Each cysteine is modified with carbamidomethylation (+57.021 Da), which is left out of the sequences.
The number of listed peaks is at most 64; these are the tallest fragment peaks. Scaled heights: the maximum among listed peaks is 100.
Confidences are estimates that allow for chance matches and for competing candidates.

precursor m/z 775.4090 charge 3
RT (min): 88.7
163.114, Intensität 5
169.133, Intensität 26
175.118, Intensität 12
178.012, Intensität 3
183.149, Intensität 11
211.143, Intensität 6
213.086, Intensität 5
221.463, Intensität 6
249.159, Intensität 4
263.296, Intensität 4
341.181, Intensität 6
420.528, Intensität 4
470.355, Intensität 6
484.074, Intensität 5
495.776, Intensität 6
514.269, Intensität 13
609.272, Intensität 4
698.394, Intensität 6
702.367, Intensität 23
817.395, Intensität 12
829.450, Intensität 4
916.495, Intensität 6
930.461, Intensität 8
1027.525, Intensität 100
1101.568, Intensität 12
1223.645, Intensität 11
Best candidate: LPDKLMFAGQPVPLDNWQVR [strong]
Elemental formula: C107H166N28O28S | Theoretical neutral mass: 2323.2147 Da | Error: -4.1 ppm | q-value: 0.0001 | From protein: Transglycosylase SLT domain-containing protein (NITMOv2_0412, A0A0K2G7B5) | Taxon: Nitrospira moscoviensis | Stretches of unproven order: L1-P2, D3-M6, F7-A8, G9-Q10, P11-V12, N16-V19
Ion assignments: 175.12 y1; 702.37 y5; 817.40 y6; 930.46 y7; 1027.53 y8; 514.27 y8^2; 1223.65 y10; 211.14 b2; 698.39 b6; 916.50 b8; 1101.57 b10; 341.18 b6-NH3^2; 183.15 a2; 213.09 internal-PD

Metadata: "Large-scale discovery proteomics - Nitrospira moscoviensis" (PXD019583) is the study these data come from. The biological source of the sample is Nitrospira moscoviensis. The sample: run type: fraction series; strain: M-1; genome: NZ_CP011801.1; material: cells; medium: NOB mineral salts medium with nitrite; setting: membrane bioreactor, steady state; extract: soluble protein fraction, high pH reversed-phase fractionated; fraction: high pH fraction 7. Protease used: trypsin. What were the spectra measured on? Q Exactive.